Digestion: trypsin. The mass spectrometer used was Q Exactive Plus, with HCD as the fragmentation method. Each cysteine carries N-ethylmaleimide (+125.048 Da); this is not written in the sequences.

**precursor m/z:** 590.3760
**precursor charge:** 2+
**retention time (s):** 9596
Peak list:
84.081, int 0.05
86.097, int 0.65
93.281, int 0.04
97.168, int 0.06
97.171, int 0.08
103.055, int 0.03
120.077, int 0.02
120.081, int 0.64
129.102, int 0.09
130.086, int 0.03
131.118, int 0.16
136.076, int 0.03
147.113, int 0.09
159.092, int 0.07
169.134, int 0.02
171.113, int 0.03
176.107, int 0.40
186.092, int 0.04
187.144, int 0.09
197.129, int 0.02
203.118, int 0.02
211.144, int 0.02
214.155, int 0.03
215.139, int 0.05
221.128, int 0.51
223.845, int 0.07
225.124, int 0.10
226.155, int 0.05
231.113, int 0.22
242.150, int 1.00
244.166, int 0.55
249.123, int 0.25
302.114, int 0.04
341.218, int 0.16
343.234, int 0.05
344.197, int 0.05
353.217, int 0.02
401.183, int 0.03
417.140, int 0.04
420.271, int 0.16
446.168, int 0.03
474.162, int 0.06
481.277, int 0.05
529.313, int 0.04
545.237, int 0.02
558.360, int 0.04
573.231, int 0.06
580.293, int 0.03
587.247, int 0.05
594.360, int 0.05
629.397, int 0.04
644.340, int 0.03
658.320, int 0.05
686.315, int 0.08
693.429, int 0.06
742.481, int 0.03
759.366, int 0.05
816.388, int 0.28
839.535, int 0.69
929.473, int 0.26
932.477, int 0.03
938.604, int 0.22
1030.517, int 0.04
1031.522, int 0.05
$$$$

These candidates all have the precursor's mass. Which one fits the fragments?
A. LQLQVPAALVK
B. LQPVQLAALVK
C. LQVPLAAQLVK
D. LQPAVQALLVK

C, i.e. LQVPLAAQLVK.

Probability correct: 0.99
Peak identities:
84.081 immonium K-NH3
86.097 immonium L/I
129.102 y1-H2O+
130.086 y1-NH3+
147.113 y1+
214.155 a2+
225.124 b2-NH3+
242.150 b2+
341.218 b3+
353.217 int(PLAA)
420.271 y8++
481.277 int(PLAAQ)
558.360 y5+
594.360 int(PLAAQL)
629.397 y6+
693.429 b7+
742.481 y7+
839.535 y8+
938.604 y9+
Further peaks fit a co-eluting peptide: FTLGDDWVPK, charge 2, m/z 589.30; its peaks: y2+ 244.166, b2+ 249.123, y3+ 343.234, y4+ 529.313, y5+ 644.340, y6+ 759.366, y7+ 816.388, y8+ 929.473, y9+ 1030.517